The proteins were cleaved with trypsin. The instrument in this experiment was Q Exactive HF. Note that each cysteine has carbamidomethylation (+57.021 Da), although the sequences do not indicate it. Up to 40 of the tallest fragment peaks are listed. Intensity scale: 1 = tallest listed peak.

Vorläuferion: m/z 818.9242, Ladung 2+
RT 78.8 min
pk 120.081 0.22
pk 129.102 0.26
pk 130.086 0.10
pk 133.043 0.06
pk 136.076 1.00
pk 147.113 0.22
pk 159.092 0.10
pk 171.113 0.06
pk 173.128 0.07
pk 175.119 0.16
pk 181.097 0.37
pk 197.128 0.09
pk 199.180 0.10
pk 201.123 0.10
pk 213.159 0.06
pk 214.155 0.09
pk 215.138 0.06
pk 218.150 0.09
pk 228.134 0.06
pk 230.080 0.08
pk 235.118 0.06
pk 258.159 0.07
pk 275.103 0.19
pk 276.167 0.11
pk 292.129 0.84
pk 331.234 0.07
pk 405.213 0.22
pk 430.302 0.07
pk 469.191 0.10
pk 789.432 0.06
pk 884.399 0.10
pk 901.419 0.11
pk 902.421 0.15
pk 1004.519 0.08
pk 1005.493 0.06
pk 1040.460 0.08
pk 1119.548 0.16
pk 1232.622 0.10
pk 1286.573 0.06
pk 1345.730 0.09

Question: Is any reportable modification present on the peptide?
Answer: No, none to report.

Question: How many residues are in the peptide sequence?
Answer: 14 residues long.

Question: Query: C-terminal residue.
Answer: K = lysine.

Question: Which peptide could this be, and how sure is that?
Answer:
#1 YQLIDSQTEEVLAK: confident

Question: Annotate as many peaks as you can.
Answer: 129.102 (y1-H2O); 130.086 (y1-NH3); 136.076 (immonium Y); 147.113 (y1); 201.123 (y2-NH3); 213.159 (internal VL); 218.150 (y2); 275.103 (b2-NH3); 292.129 (b2); 331.234 (y3); 405.213 (b3); 430.302 (y4); 789.432 (y7); 1004.519 (y9); 1119.548 (y10); 1232.622 (y11); 1345.730 (y12)